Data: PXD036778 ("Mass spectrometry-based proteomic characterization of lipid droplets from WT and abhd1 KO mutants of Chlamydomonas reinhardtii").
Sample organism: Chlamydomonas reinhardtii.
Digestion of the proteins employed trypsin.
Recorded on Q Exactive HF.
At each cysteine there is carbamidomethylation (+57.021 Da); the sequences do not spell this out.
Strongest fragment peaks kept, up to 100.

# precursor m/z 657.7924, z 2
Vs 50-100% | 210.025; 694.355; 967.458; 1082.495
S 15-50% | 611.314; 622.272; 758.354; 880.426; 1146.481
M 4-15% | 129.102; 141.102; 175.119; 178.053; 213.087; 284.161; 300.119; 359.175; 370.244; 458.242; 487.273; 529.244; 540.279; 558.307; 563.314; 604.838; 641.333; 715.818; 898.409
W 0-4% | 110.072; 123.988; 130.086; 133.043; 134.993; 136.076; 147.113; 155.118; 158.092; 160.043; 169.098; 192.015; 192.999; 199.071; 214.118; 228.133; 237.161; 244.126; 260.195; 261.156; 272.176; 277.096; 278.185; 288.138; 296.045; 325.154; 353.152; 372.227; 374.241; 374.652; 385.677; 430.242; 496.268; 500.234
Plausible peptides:
1) APDSWM[Oxidation]ATYTR: 0.99
Error: -0.6 ppm
Intensity explained: 63%
Protein: 3-ketoacyl-CoA synthase (CHLRE_17g722150v5, A0A2K3CQF4)
Taxon: Chlamydomonas reinhardtii
Observed mass: 1313.570 Da
Order not shown by the fragments: D3-W5, T8-T10
Peak labels: 136.076 imm(Y), 141.102 a2, 158.092 y1-NH3, 169.098 b2, 175.119 y1, 300.119 PDS internal, 540.279 y4, 611.314 y5, 622.272 y10++, 694.355 y6-CH4SO, 758.354 y6, 880.426 y7-CH4SO, 967.458 y8-CH4SO, 1082.495 y9-CH4SO, 1146.481 y9